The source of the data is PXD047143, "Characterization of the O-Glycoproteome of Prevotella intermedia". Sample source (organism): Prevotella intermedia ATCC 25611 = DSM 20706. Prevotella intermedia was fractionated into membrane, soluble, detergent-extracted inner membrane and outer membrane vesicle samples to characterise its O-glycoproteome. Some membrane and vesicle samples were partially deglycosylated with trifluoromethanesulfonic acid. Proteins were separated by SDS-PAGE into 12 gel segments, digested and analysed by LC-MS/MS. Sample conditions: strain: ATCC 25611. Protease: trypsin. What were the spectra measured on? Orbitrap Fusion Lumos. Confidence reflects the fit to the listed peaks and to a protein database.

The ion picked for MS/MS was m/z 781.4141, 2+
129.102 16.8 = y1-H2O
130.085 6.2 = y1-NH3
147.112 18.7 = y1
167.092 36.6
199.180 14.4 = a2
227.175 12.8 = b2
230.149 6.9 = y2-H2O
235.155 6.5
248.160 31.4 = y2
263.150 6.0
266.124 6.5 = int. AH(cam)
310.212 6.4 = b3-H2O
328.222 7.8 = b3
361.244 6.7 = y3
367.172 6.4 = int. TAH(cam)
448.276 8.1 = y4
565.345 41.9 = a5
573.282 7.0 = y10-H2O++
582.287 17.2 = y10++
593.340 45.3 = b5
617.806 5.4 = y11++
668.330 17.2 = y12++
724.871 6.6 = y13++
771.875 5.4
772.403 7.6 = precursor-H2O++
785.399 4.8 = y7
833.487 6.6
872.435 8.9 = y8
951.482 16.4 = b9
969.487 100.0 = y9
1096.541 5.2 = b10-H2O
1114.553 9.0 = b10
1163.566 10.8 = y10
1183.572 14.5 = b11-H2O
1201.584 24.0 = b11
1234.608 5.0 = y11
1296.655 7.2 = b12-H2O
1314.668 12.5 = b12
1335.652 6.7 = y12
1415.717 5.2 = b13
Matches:
1) LLTAH(cam)PSSSYSLTK - 0.90
Mods: carbamidomethylation on H5 | Monoisotopic mass: 1560.8148 Da | Mass error: -0.7 ppm | Bonds covered: 12 of 13 | Measured neutral mass: 1560.814 Da | Residues whose order the peaks leave open: none